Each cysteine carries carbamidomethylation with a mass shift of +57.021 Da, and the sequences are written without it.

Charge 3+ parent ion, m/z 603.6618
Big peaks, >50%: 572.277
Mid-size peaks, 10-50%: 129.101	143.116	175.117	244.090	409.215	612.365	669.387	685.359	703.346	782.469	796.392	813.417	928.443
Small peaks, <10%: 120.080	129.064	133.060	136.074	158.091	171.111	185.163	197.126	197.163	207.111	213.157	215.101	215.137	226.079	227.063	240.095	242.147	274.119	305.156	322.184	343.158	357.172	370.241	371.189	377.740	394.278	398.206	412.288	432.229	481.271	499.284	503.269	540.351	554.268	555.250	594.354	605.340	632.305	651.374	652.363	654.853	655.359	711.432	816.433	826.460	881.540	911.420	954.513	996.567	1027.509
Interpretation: [Acetyl]-QKLQELVDQLYSFR
Estimated confidence: probable, 90%
Lower-ranked matches: none in contention
Modified residues: acetylation on the N-terminus
Error: +9.2 ppm
Share of listed intensity explained: 61%
Protein's organism: Homo sapiens
Precursor neutral mass: 1807.964 Da
Stretches of unproven order: Q1-L6
Ion assignments:
ion	m/z
imm. F	120.080
imm. Y	136.074
y1-NH3+	158.091
y1+	175.117
internal LV-CO	185.163
internal LV	213.157
internal VD	215.101
internal LQ	242.147
internal DQ	244.090
y2-NH3+	305.156
y2+	322.184
internal VDQ	343.158
internal DQL	357.172
internal KLQ	370.241
internal LQE	371.189
y6-H2O++	398.206
y3+	409.215
internal KLQE	499.284
y4-H2O+	554.268
y4-NH3+	555.250
y4+	572.277
y5+	685.359
y6-NH3+	796.392
y6+	813.417
y7-NH3+	911.420
y7+	928.443
y8+	1027.509

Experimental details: Organism: Homo sapiens. These are HCD spectra.